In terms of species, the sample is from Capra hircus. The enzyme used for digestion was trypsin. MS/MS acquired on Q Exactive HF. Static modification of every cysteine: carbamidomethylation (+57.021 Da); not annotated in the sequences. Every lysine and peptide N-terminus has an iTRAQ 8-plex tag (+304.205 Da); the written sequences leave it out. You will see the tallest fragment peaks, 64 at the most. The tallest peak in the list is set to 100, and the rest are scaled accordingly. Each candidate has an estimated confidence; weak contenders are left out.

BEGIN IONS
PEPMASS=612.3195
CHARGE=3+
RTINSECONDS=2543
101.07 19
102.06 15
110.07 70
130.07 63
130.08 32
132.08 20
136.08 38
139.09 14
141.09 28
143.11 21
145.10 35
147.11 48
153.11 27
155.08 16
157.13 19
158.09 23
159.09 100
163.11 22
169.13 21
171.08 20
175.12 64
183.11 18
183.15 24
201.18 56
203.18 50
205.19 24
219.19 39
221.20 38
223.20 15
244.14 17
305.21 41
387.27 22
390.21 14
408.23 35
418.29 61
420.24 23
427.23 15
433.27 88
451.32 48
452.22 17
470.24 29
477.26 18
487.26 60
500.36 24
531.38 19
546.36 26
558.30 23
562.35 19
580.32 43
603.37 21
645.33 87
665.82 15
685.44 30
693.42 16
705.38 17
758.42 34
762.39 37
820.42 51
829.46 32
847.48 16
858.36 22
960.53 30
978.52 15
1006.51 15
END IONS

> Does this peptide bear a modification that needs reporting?
No, none to report.

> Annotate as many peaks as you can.
imm Q (101.07) | y1-NH3+ (158.09) | imm W (159.09) | y1+ (175.12) | y5++ (244.14) | y4+ (390.21) | b1+ (433.27) | y5-NH3+ (470.24) | y5+ (487.26) | b2+ (546.36) | y6+ (558.30) | b3+ (603.37) | y7+ (645.33) | y8+ (758.42) | b5+ (820.42) | y9+ (829.46) | a6+ (978.52) | b6+ (1006.51)

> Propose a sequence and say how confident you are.
  QLGCGWAISAPGSAR (prob. 99%)

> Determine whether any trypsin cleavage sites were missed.
No site was missed.

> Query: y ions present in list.
y1, y4, y5, y6, y7, y8 and y9.

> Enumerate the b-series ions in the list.
b1, b2, b3, b5 and b6.

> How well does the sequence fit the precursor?
Error in ppm: -5.2 (calculated m/z 612.3227).